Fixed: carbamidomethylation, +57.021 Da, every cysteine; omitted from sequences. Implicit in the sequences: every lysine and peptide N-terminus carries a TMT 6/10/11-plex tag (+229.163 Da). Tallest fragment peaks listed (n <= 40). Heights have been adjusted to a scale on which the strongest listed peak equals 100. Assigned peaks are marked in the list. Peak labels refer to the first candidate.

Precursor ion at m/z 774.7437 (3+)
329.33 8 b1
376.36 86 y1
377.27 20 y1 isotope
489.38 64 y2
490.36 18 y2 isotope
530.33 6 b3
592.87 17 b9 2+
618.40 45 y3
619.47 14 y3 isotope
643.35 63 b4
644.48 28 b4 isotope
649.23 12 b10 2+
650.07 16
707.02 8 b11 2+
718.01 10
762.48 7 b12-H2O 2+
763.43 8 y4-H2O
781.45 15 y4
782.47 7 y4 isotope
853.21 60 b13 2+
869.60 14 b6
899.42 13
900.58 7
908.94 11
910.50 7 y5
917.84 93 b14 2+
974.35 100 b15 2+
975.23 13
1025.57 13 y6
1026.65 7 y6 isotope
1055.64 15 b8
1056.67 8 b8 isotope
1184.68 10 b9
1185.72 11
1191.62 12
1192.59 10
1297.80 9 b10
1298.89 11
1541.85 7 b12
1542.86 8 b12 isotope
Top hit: VSNLPEGEELDEYEIK
Assignment confidence: very high
Mods: only the fixed ones
Intensity explained: 87%
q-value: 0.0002
Protein match: Eukaryotic translation initiation factor (PAPYR_2185, A0ABQ8UW51)
Species: Paratrimastix pyriformis
Measured neutral mass: 2321.209 Da

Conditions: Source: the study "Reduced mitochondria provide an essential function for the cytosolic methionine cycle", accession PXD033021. Organism of origin: Paratrimastix pyriformis. Recorded for this sample: material: cells; tmt channels: differential centrifugation subcellular fractions (LOPIT). Enzymatic digestion was performed using trypsin. Note that the data were acquired on Orbitrap Fusion with CID fragmentation. Fragments were measured at unit resolution, so match them within 0.5 m/z.